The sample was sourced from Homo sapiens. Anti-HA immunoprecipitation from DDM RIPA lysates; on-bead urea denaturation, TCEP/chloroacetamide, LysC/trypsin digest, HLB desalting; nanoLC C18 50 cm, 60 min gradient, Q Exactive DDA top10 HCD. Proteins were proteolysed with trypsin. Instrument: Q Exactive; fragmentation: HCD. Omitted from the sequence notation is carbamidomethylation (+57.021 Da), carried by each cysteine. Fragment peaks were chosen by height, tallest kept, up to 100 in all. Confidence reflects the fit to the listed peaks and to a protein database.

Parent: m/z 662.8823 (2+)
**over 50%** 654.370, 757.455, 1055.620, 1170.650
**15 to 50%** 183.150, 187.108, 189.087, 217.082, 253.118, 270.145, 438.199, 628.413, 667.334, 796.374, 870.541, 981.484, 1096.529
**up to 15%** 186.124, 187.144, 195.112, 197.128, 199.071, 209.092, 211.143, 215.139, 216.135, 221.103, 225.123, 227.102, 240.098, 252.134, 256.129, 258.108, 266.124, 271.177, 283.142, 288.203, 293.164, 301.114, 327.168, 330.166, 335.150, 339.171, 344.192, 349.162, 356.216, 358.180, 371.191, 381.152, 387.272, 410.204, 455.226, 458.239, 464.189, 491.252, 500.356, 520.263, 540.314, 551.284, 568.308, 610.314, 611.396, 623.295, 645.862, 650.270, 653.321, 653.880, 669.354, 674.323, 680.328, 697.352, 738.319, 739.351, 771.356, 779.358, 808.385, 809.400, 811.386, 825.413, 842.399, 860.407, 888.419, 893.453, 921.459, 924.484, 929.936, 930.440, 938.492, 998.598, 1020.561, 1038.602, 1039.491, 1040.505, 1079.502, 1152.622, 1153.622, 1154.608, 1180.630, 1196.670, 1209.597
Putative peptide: (+26.02)-KDGQIEQLVLR
Confidence: fairly confident
Other candidates: none
Theoretical neutral mass: 1323.7510 Da
Precursor mass error: -0.8 ppm
Share of listed intensity explained: 52%
Cleavages seen: 9 of 10
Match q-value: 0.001
From protein: Inactive rhomboid protein 2 (RHBDF2, Q6PJF5)
Position in protein: 479-489
Species: Homo sapiens
Annotation: 288.203 is y2+, 387.272 is y3+, 500.356 is y4+, 628.413 is y5+, 757.455 is y6+, 870.541 is y7+, 998.598 is y8+, 1055.620 is y9+, 1170.650 is y10+, 270.145 is b2+, 327.168 is b3+, 455.226 is b4+, 568.308 is b5+, 697.352 is b6+, 825.413 is b7+, 938.492 is b8+, 271.177 is y2-NH3+, 1038.602 is y9-NH3+, 1153.622 is y10-NH3+, 252.134 is b2-H2O+, 253.118 is b2-NH3+, 438.199 is b4-NH3+, 551.284 is b5-NH3+, 680.328 is b6-NH3+, 808.385 is b7-NH3+, 921.459 is b8-NH3+, 540.314 is a5+, 669.354 is a6+, 653.880 is p-H2O++, 654.370 is p-NH3++, 240.098 is int(EQ-H2O), 258.108 is int(EQ), 301.114 is int(DGQ), 371.191 is int(QIE)